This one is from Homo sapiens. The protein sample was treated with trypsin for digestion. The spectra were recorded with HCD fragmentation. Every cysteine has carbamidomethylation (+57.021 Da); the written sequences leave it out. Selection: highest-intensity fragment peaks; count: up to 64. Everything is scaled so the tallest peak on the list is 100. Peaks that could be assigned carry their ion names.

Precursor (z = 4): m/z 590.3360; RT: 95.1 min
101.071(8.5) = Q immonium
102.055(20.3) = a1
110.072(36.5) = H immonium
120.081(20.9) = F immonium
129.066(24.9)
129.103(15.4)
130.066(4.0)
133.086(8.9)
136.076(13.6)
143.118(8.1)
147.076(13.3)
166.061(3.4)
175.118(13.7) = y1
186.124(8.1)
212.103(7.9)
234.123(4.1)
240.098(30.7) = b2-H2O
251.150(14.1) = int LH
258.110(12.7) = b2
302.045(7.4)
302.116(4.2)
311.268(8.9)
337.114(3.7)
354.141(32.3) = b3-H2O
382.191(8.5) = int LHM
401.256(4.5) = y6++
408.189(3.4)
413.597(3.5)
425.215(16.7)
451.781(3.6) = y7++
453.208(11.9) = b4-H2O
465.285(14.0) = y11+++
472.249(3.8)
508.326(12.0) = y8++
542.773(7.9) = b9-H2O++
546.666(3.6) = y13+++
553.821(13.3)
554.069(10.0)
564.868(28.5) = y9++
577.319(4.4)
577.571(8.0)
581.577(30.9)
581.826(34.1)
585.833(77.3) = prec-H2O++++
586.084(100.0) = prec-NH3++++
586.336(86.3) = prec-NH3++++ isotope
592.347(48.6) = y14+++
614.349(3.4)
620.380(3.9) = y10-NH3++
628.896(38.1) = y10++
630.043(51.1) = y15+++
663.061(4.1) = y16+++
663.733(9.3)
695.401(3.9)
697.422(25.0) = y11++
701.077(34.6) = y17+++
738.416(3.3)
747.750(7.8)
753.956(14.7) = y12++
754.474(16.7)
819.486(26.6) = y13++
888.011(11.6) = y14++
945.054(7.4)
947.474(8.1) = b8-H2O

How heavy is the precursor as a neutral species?
2357.315 Da [(m/z − 1.00728) × 4].

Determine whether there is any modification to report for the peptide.
No modification to report.

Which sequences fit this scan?
EQNVLHMLHQILTPFLLRR
Confidence: 0.99

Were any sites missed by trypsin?
1, after R18.